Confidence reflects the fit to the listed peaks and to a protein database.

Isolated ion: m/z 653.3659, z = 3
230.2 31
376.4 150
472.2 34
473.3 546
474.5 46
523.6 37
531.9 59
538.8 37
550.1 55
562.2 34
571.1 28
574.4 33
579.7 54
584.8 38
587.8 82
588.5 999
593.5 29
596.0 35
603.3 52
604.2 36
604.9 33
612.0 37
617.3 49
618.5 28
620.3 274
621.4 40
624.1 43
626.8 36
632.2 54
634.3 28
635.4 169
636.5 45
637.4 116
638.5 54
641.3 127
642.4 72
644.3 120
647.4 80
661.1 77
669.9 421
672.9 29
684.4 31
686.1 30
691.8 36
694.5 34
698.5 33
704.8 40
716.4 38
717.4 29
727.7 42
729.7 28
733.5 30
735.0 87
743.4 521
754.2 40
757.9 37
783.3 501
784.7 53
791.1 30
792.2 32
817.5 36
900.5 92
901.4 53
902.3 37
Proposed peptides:
1. [TMT6plex]-SAASK[Acetyl]TMNIYFPK[TMT6plex] (99%)
Mods: a TMT 6/10/11-plex tag on the N-terminus, acetylation on K5 and a TMT 6/10/11-plex tag on K13
Theoretical neutral mass: 1957.0749 Da
Matched intensity: 59%
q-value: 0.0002
Protein: Phospholipase A-2-activating protein (PLAA, Q9Y263)
Protein's organism: Homo sapiens
Observed mass: 1957.076 Da
Residues the ladder does not order: S1-K5, M7-I9
Peak assignments:
376.4	y1
473.3	y2
474.5	y2 13C
588.5	b9++
620.3	y3
621.4	y3 13C
647.4	prec-H2O+++
669.9	b10++
716.4	b5
743.4	b11++
783.3	y4
817.5	b6

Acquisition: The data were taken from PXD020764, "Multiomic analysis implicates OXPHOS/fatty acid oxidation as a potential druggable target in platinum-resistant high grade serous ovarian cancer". Organism: Homo sapiens. Sample conditions: material: cells; health: high grade serous ovarian cancer; extract: acetyl-lysine peptide enrichment (acetylome); multiplexed conditions: cell line pairs (platinum-sensitive and resistant), carboplatin 8 h, 24 h or vehicle, plus bridge channel. Protease used: trypsin. The peptide ions were fragmented by CID; the mass spectrometer was Orbitrap Fusion. MS2 resolution: low (0.5 m/z tolerance).